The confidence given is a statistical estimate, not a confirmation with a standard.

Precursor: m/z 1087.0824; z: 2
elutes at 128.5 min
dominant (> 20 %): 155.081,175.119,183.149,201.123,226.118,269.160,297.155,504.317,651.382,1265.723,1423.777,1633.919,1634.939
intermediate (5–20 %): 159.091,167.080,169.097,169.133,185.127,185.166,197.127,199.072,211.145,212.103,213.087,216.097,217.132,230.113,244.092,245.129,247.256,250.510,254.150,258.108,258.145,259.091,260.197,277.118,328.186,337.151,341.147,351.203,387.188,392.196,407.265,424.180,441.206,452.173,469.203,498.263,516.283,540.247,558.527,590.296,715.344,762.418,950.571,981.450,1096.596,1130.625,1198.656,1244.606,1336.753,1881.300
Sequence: [Carbamidomethyl]-GEPGAAPLSAPAFSLVFPFLK - 0.70
Precursor neutral mass: 2172.150 Da
Peak labels:
  297.155 PGAA internal
  226.118 PGA internal
  504.317 y4
  1265.723 y11
  1633.919 y15
  1423.777 y13
  651.382 y5
  216.097 a2
  244.092 b2
  516.283 PAFSL internal
  469.203 b5
  1336.753 y12
  260.197 y2
  950.571 y8
  341.147 b3
  540.247 b6
  441.206 a5
  392.196 FPF internal
  407.265 y3

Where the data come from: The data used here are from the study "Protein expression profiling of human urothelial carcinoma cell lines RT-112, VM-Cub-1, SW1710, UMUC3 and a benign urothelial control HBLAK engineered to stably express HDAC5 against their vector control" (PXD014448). Sampled organism(s): Homo sapiens. Recorded for this sample: strain: UM-UC-3; material: cultured cells; genotype: HDAC5 overexpression (lentiviral); health: urothelial carcinoma; medium: DMEM GlutaMAX with 10% fetal calf serum. Proteins were cut into peptides with trypsin. Tandem mass spectra were obtained on Q Exactive by means of HCD fragmentation.